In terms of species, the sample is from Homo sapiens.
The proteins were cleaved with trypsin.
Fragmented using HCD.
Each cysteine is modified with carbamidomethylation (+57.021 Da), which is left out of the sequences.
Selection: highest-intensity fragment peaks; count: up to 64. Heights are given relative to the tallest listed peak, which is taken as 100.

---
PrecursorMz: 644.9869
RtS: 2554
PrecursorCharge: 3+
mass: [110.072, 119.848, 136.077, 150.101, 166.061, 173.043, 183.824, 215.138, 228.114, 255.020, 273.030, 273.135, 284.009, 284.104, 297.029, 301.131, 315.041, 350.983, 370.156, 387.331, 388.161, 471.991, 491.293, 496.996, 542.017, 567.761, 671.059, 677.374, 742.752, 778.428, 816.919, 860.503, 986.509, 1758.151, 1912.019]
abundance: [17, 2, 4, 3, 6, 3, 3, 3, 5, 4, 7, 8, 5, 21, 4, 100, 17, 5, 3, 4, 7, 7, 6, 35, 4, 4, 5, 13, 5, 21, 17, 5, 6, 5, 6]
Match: YHSMSLLDAHTWTKSR
Confidence: 90%
Modified residues: none; Molecular formula: C85H129N25O25S; Theoretical neutral mass: 1931.9312 Da; Matched intensity: 55%; From protein: Dual specificity protein phosphatase 21 (DUSP21, Q9H596); Location: 124-139; Protein's organism: Homo sapiens; Neutral mass: 1931.939 Da; Order not shown by the fragments: Y1-H2, M4-D8, A9-H10, T13-R16
Peak identities:
immonium H	110.072
immonium Y	136.077
a_2	273.135
b_2	301.131
b_3-H2O	370.156
b_3	388.161
y_4	491.293
y_5	677.374
y_6	778.428
y_14^2	816.919
y_8	986.509